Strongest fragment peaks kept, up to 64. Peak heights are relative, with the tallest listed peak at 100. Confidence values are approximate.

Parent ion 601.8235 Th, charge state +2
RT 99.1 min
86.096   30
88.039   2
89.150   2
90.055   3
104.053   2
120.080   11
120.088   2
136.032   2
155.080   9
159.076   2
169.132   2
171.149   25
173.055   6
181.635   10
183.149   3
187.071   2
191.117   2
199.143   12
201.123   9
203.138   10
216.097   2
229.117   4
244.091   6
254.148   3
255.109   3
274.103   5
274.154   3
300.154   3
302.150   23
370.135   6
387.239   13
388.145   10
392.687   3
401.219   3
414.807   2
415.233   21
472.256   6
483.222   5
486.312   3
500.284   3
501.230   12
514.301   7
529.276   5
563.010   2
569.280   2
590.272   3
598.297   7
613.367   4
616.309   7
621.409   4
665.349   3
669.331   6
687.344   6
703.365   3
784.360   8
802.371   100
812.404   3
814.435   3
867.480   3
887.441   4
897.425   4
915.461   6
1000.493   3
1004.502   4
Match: VVPGFLGGSADLA
Confidence: 75%
Measured neutral mass: 1201.632 Da
Explained peaks:
86.096 → Imm-L/I
88.039 → Imm-D
90.055 → y1
120.080 → Imm-F
171.149 → a2
199.143 → b2
203.138 → y2
216.097 → int. GSA
254.148 → int. VPG
274.103 → int. SAD
300.154 → y3-H2O
302.150 → int. PGF
401.219 → int. VPGF
415.233 → int. PGFL
472.256 → int. PGFLG
500.284 → b5
529.276 → int. PGFLGG
590.272 → y7
613.367 → b6
703.365 → y8
814.435 → b9
1000.493 → b11
1004.502 → y11

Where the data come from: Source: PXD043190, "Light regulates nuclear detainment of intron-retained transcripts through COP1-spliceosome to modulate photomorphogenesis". The sample was obtained from Arabidopsis thaliana. Sample conditions: genotype: DCS2 overexpression (YFP tag); treatment: immunoprecipitation bait DCS2 (YFP tag). Protein cleavage by trypsin. Note that the data were acquired on Orbitrap Fusion with HCD fragmentation.